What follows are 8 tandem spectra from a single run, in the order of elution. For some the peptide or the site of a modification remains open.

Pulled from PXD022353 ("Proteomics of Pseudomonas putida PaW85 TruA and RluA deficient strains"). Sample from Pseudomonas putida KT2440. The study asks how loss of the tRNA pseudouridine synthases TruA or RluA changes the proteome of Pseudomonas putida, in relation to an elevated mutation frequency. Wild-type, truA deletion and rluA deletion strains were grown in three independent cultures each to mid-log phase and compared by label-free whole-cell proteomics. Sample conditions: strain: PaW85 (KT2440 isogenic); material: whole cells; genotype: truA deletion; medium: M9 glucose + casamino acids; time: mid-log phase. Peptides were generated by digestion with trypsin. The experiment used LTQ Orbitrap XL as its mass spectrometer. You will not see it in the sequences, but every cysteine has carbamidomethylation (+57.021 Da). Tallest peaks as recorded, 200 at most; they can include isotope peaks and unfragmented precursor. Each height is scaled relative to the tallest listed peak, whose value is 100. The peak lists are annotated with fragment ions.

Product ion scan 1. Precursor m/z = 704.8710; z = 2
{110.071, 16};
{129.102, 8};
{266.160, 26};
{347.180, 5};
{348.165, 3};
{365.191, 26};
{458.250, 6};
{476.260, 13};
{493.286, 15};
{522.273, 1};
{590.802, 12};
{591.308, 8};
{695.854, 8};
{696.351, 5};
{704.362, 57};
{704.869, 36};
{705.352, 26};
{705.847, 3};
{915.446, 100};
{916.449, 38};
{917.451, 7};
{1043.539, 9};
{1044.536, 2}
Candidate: no peptide assigned

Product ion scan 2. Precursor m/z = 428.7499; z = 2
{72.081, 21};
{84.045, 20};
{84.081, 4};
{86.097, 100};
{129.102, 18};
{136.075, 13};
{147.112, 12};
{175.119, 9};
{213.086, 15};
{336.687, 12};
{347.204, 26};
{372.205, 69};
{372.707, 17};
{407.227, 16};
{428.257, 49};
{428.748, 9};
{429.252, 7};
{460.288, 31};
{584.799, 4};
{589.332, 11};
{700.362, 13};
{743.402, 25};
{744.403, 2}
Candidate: no reliable match

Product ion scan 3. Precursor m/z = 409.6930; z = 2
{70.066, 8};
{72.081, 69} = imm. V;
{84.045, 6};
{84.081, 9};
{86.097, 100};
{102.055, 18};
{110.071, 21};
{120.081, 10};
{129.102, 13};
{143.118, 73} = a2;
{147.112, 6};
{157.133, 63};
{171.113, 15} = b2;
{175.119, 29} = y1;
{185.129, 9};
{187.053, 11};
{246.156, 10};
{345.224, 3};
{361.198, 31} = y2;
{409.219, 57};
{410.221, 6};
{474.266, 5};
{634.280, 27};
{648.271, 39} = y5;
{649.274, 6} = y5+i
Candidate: AVGDDWR
Confidence in the match: very weak, 35%
Alternative assignments: other - moderate, 65%

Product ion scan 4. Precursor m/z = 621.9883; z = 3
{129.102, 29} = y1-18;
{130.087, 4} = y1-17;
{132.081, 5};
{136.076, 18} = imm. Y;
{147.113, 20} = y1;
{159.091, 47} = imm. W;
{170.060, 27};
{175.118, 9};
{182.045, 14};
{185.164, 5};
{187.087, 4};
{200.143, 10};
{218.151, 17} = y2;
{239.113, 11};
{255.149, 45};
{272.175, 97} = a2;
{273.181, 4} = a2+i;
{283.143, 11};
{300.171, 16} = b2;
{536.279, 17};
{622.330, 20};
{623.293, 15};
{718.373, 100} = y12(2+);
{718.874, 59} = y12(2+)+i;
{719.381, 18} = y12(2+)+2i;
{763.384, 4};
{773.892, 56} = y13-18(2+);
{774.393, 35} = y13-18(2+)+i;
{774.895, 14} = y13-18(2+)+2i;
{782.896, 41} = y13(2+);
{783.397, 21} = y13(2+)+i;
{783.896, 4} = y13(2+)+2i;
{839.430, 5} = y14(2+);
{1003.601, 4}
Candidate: WIEPYTETRLDELAK
Confidence in the match: strong, 90%
Formula: C85H130N20O27; Mass error: +0.9 ppm; Bond coverage: 5 of 14; From protein: Ferrochelatase (hemH, Q88PV4); Protein's organism: Pseudomonas putida

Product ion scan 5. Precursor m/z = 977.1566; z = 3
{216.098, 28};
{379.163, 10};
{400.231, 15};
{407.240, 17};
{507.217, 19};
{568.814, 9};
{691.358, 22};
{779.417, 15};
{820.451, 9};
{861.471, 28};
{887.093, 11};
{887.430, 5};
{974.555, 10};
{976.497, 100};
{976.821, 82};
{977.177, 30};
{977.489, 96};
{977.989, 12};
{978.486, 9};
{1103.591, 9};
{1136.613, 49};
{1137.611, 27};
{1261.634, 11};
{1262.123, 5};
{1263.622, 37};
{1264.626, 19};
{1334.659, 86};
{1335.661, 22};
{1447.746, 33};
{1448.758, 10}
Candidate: unknown
Several fragments fit a peptide of similar m/z: TNYQIACELGITENTVK (2+), giving 216.098 b2, 379.163 b3, 507.217 b4, 691.358 y6, 861.471 y8, 974.555 y9, 1103.591 y10, 1263.622 y11, 1334.659 y12, 1447.746 y13

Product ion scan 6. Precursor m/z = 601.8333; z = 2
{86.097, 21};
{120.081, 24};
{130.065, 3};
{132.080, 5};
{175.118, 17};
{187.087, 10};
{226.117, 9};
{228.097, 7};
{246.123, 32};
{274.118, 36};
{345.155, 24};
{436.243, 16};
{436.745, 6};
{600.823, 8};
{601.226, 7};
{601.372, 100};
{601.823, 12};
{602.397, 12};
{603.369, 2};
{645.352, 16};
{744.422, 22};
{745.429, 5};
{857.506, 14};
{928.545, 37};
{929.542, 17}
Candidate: unknown

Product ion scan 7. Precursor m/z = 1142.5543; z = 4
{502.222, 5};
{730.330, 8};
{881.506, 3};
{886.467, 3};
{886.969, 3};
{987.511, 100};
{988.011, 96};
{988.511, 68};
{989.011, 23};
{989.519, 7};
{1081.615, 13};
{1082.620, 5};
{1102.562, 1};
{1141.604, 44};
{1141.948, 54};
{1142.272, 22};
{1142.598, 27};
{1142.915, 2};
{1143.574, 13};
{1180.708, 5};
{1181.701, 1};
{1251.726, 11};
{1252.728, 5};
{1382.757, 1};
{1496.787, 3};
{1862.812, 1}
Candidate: no confident match

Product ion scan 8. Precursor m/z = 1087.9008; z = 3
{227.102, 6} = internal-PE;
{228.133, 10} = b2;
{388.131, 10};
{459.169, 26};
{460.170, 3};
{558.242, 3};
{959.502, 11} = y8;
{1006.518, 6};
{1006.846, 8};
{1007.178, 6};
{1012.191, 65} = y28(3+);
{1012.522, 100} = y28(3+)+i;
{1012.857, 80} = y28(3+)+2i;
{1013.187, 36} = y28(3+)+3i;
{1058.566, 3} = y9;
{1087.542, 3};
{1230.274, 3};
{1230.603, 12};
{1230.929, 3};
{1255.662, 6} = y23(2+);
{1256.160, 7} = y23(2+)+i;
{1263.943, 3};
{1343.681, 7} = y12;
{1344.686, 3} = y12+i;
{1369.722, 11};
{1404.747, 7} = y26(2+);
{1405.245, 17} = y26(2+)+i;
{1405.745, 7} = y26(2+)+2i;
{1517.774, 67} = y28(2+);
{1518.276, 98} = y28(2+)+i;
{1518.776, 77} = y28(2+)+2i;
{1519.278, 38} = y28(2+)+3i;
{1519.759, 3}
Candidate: NIPEANLNNILDRVGAVDGDIVFFGADKFK
Confidence in the match: weak, 60%
Alternative assignments: other - weak, 40%